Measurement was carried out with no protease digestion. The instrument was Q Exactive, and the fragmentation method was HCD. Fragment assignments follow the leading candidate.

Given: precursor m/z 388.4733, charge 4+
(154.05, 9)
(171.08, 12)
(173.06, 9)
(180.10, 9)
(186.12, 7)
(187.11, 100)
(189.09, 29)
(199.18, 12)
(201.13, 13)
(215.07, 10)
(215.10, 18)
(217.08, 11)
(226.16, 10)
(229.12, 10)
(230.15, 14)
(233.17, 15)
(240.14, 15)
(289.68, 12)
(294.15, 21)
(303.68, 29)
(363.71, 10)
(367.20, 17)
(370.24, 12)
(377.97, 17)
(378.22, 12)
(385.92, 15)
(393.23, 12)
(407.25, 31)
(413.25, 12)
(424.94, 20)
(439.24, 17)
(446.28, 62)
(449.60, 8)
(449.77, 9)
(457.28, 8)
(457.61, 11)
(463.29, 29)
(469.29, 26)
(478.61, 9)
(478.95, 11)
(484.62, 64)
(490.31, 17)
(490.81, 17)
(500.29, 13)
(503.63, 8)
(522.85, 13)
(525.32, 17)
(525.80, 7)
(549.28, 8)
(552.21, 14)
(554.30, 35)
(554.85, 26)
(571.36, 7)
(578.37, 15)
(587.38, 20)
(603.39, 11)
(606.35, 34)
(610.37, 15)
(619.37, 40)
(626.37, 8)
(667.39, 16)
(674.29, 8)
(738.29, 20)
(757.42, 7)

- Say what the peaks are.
  y2 +M[Oxidation]K	294.15
y4 +FI	554.30
y5 +I	667.39
y8²⁺ +GKK	490.81
y9²⁺ +K	554.85
y9³⁺	370.24
y10²⁺ +E	619.37
y10³⁺	413.25
y11³⁺ +V	446.28
y12³⁺ +D	484.62
y12⁴⁺	363.71
b2 +[Acetyl]-GD	215.07
y2-CH4SO	230.15
y4-CH4SO	490.31
y5-CH4SO	603.39
y9-CH4SO²⁺	522.85
y10-CH4SO²⁺	587.38
y10-H2O²⁺	610.37

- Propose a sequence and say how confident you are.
  [Acetyl]-GDVEKGKKIFIM[Oxidation]K
Match confidence: 0.99